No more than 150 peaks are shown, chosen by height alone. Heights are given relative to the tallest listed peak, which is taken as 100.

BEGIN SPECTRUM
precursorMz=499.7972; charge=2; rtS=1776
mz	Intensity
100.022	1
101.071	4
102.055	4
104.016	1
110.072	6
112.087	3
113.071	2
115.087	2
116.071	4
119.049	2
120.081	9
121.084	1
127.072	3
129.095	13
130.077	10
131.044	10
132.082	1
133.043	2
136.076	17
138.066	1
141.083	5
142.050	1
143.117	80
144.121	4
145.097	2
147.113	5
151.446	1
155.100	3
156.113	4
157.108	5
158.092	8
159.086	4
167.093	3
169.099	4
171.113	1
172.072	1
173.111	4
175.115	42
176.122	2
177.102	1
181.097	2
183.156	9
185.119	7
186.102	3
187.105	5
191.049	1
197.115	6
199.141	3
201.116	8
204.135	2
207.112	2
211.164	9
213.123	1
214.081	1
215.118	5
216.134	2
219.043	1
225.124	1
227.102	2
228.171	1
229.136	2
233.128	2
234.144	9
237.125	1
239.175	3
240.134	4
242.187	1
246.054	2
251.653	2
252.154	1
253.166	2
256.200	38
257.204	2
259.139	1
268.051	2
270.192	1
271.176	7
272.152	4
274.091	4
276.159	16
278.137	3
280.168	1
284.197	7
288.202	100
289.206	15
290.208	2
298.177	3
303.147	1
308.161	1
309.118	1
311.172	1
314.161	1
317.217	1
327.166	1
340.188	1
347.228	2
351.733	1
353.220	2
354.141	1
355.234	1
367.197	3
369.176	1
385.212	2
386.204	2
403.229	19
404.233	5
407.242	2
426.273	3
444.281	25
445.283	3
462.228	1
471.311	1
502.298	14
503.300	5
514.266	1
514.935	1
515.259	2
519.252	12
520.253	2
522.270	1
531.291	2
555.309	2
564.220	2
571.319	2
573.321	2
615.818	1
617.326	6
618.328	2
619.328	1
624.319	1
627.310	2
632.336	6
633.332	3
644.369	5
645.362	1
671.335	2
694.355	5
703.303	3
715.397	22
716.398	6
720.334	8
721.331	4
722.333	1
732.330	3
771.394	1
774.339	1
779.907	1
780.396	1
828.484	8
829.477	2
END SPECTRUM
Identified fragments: 102.055 = immonium E | 143.117 = a1+ | 144.121 = a1+ isotope | 147.113 = y1+ | 171.113 = b1+ | 216.134 = y2-H2O+ | 234.144 = y2+ | 256.200 = a2+ | 257.204 = a2+ isotope | 280.168 = internal-PLS-H2O | 284.197 = b2+ | 298.177 = internal-PLS | 340.188 = internal-EPL | 347.228 = y3+ | 355.234 = b3+ | 369.176 = internal-AAEP | 426.273 = b4+ | 444.281 = y4+ | 445.283 = y4+ isotope | 555.309 = b5+ | 573.321 = y5+ | 715.397 = y7+ | 716.398 = y7+ isotope | 828.484 = y8+
Assignment: (+57.02)-LLAAEPLSK - strong, 90%
Modified residues: carbamidomethylation on the N-terminus | Calculated mass: 997.5808 Da | Explained intensity: 29% | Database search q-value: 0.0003 | Protein match: Procollagen galactosyltransferase 1 (COLGALT1, Q8NBJ5) | Position in protein: 509-517 | Organism: Homo sapiens | Neutral mass: 997.580 Da

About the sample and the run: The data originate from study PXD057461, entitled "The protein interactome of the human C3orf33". Sample species: Homo sapiens. Experimental condition: strain: U2OS; material: cells; genotype: stable expression of 3xFlag-tagged C3orf33; treatment: anti-Flag affinity purification; medium: DMEM high glucose with 10% FBS; extract: anti-Flag bead eluate (3xFlag peptide competition). Protein digestion was performed with trypsin. Measured on Q Exactive.